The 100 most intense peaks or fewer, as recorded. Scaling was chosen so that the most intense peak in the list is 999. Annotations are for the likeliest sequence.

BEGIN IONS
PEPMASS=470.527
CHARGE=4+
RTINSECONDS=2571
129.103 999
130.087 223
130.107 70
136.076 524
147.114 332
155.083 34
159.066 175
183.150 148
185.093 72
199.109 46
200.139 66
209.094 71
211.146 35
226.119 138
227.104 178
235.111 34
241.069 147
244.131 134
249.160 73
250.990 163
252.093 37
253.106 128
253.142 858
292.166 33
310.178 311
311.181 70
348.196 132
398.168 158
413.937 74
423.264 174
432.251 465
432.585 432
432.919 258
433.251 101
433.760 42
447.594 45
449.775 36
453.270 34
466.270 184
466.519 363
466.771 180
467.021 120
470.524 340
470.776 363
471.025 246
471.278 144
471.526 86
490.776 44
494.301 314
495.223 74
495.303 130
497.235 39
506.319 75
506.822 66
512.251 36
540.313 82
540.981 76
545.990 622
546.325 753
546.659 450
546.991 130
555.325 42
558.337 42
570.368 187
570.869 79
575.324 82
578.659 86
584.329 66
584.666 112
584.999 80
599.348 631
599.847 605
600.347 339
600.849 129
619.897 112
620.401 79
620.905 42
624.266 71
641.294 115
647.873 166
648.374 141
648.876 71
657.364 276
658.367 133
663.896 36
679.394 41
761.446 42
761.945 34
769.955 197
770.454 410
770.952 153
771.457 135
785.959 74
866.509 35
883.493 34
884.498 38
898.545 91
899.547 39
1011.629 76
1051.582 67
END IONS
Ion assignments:
y(1) +K 147.114
y(2) +Y 310.178
y(3) +L 423.264
y(4) +A 494.301
y(5) +Y 657.364
y(6) +L 770.454
y(7) +K 898.545
y(7)^2+ 449.775
y(8) +L 1011.629
y(8)^2+ 506.319
y(9)^2+ +K 570.368
y(10)^2+ +V 619.897
y(13)^2+ +GNE 769.955
y(14)^3+ +P 545.990
y(15)^3+ +D 584.329
b(2) +KD 244.131
b(5) +PGN 512.251
b(6) +E 641.294
b(10)^2+ 555.325
y(1)-18 129.103
y(1)-17 130.087
y(2)-18 292.166
y(13)-17^2+ 761.446
b(2)-18 226.119
b(2)-17 227.104
b(5)-17 495.223
b(6)-17 624.266
prec-17^4+ 466.270
prec^4+ 470.524
int(PG) 155.083
int(YA) 235.111
int(LYA) 348.196
int(PGNE) 398.168
int(PGNEV) 497.235
imm(Y) 136.076
y(1)-18 iso1 130.107
y(2) iso1 311.181
prec-17^4+ iso1 466.519
prec-17^4+ iso2 466.771
prec-17^4+ iso3 467.021
prec^4+ iso1 470.776
prec^4+ iso2 471.025
prec^4+ iso3 471.278
y(4) iso1 495.303
y(8)^2+ iso1 506.822
y(14)^3+ iso1 546.325
y(14)^3+ iso2 546.659
y(14)^3+ iso3 546.991
y(9)^2+ iso1 570.869
y(15)^3+ iso1 584.666
y(15)^3+ iso2 584.999
y(10)^2+ iso1 620.401
y(10)^2+ iso2 620.905
y(5) iso1 658.367
y(13)-17^2+ iso1 761.945
y(6) iso1 771.457
y(7) iso1 899.547
Best hit: KDPGNEVKLKLYALYK
Match probability: 99%
Mods: none
Explained intensity: 62%
Bond coverage: 14 of 15

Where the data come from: The biological material was derived from Homo sapiens. Enzyme: trypsin. Fragmented using HCD.